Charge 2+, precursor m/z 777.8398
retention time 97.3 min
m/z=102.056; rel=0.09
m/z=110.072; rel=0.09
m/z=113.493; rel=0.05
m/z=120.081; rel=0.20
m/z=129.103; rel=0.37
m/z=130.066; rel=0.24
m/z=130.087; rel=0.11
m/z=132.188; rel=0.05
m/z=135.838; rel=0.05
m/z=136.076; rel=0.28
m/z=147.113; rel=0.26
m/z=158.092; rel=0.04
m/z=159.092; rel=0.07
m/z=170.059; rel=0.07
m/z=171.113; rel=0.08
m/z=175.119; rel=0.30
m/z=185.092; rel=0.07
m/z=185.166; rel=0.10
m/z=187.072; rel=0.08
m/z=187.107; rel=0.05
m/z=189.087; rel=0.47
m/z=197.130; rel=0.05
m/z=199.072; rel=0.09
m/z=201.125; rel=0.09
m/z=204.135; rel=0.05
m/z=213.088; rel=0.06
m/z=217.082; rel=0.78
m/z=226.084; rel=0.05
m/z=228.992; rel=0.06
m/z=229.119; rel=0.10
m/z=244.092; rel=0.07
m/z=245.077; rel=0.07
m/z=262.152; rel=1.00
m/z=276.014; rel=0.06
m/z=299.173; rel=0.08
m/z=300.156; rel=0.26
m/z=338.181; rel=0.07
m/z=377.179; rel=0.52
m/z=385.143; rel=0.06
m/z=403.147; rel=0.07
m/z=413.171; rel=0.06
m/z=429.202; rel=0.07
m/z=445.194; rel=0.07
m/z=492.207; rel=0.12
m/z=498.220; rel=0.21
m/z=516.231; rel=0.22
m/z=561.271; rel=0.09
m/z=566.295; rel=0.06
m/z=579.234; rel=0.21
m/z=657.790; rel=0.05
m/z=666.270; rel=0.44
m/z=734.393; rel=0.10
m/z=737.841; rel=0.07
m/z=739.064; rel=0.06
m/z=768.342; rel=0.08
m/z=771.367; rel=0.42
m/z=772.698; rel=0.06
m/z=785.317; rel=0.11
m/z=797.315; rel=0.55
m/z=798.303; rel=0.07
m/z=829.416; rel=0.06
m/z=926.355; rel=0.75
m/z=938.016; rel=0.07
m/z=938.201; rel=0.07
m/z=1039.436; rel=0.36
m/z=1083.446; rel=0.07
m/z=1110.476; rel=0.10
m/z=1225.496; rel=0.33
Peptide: SEIDALEMSSN[Deamidated]DSR - confident
Elemental formula: C60H99N17O29S
Source protein: ATP-dependent translocase ABCB1 (ABCB1, P08183)
Protein positions: 646-659
Precursor neutral mass: 1553.665 Da
Fragment annotation: 102.06 is immonium E | 158.09 is y1-NH3 | 175.12 is y1 | 187.07 is internal DA | 189.09 is a2 | 199.07 is b2-H2O | 201.13 is internal ID-CO | 217.08 is b2 | 229.12 is internal ID | 262.15 is y2 | 300.16 is internal IDA | 377.18 is y3 | 429.20 is internal EIDA | 445.19 is b4 | 492.21 is y4 | 498.22 is b5-H2O | 516.23 is b5 | 579.23 is y5 | 666.27 is y6 | 797.32 is y7 | 926.36 is y8 | 1039.44 is y9 | 1110.48 is y10 | 1225.50 is y11

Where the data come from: Source organism: Homo sapiens. Sample details: method: Q Exactive, LC-MS/MS. Digestion enzyme: trypsin. Peptide fragmentation: HCD.